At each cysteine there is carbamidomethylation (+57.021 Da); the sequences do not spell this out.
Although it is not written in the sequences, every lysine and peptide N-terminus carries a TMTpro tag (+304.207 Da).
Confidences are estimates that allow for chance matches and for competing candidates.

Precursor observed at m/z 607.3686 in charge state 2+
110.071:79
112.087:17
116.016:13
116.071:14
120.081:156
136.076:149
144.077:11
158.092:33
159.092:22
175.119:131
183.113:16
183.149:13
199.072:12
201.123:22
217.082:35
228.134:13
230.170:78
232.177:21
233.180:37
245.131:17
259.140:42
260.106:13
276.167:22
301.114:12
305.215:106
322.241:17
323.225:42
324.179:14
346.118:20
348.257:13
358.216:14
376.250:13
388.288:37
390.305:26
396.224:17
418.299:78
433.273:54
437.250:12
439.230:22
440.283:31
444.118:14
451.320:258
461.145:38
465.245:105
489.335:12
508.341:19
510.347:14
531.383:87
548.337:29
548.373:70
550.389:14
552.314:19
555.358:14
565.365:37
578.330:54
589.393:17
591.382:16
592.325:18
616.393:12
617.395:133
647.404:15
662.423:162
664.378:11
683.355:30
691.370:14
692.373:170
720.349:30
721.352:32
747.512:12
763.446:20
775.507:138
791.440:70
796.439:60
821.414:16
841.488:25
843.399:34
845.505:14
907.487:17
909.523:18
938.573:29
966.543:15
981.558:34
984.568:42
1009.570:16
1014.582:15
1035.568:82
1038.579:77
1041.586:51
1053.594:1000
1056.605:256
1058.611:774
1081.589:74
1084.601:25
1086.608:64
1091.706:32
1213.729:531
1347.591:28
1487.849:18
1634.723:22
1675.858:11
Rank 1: LLMLYTR, near certain, 99%
PTMs: only the fixed ones
Molecular formula: C50[13C]7H97N11[15N]2O13S
Calculated mass: 1212.7225 Da
Mass error: +0.1 ppm
Explained intensity: 26%
Bonds covered: 6 of 6
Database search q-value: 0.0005
Source protein: Nuclear pore complex protein Nup93 (Nup93, Q66HC5)
Residues: 531-537
Taxon: Rattus norvegicus
Annotation: Imm-R-NH3 (112.087); Imm-Y (136.076); y1-NH3 (158.092); y1 (175.119); y2-NH3 (259.140); y2 (276.167); whole tag (305.215); a1 (390.305); b1 (418.299); y3 (439.230); b2 (531.383); y4 (552.314); b3 (662.423); y5 (683.355); a4 (747.512); b4 (775.507); y6 (796.439); b5 (938.573); parent (1213.729)

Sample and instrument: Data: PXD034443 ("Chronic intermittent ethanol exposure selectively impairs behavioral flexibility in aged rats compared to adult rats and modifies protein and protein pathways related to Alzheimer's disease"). Origin (species): Rattus norvegicus. Protease: trypsin. The experiment used Q Exactive HF as its mass spectrometer.